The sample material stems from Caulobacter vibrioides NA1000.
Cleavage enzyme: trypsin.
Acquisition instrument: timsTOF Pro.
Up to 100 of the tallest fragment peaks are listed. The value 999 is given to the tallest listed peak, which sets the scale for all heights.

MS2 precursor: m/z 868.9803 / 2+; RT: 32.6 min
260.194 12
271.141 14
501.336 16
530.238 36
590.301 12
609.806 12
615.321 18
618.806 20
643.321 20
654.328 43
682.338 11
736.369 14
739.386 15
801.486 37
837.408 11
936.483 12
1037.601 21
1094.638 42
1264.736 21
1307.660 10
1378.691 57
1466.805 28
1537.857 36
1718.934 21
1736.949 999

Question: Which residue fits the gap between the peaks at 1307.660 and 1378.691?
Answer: A gap of 71.031 fits alanine (A), residue mass 71.037.

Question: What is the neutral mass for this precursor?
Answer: Neutral mass = 2 × (m/z − 1.00728) = 1735.946 Da.

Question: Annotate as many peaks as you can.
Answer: 260.19: y2; 501.34: y5; 801.49: y8; 1037.60: y10; 1094.64: y11; 1264.74: y13; 1466.81: y15; 1537.86: y16; 271.14: b3; 530.24: b6; 643.32: b7; 837.41: b9; 936.48: b10; 618.81: b13²⁺; 1307.66: b14; 654.33: b14²⁺; 1378.69: b15; 739.39: b16²⁺; 682.34: b8-H2O; 609.81: b13-H2O²⁺; 1736.95: precursor

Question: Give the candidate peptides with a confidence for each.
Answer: AQAAMGIGHVQTAAAVLK
Est. probability: 0.99

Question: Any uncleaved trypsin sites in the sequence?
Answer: None present.

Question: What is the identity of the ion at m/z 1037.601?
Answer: The ion y10 gives the peak at m/z 1037.601; it corresponds to the last 10 residues (HVQTAAAVLK), charge 1+.

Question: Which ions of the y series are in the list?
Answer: y2, y5, y8, y10, y11, y13, y15 and y16.